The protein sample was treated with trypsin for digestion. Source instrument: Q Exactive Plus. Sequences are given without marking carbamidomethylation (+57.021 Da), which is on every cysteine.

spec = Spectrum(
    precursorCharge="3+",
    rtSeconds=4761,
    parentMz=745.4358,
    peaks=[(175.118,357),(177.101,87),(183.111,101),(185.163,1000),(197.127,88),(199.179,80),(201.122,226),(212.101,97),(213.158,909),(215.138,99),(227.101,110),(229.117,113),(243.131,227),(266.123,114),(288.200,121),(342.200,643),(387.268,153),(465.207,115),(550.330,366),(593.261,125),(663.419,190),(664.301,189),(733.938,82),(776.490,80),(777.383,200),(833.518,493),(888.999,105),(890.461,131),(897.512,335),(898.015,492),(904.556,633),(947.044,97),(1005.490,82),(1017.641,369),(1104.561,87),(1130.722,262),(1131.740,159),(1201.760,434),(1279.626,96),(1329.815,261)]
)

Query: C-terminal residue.
Arginine (R)

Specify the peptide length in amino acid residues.
20 residues.

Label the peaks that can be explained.
175.118 -> y1 +R | 387.268 -> y3 +LV | 550.330 -> y4 +Y | 663.419 -> y5 +L | 776.490 -> y6 +L | 833.518 -> y7 +G | 904.556 -> y8 +A | 1017.641 -> y9 +I | 1130.722 -> y10 +L | 1201.760 -> y11 +A | 1329.815 -> y12 +Q | 733.938 -> y13^2 +H | 897.512 -> y16^2 +PET | 947.044 -> y17^2 +V | 213.158 -> b2 +VL | 342.200 -> b3 +E | 1104.561 -> b10 | 888.999 -> y16-17^2 | 185.163 -> a2 | 197.127 -> int(VP) | 201.122 -> int(EV-28) | 215.138 -> int(LE-28) | 227.101 -> int(PE) | 229.117 -> int(EV) | 243.131 -> int(LE) | 266.123 -> int(HQ) | 465.207 -> int(PETH) | 593.261 -> int(PETHQ) | 664.301 -> int(PETHQA) | 898.015 -> y16^2 iso1

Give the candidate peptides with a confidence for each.
VLEVPETHQALIAGLLYLVR - secure

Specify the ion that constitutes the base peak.
At m/z 185.163: a2, corresponding to the first 2 residues (VL), charge 1+, minus CO.

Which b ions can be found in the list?
b2, b3 and b10.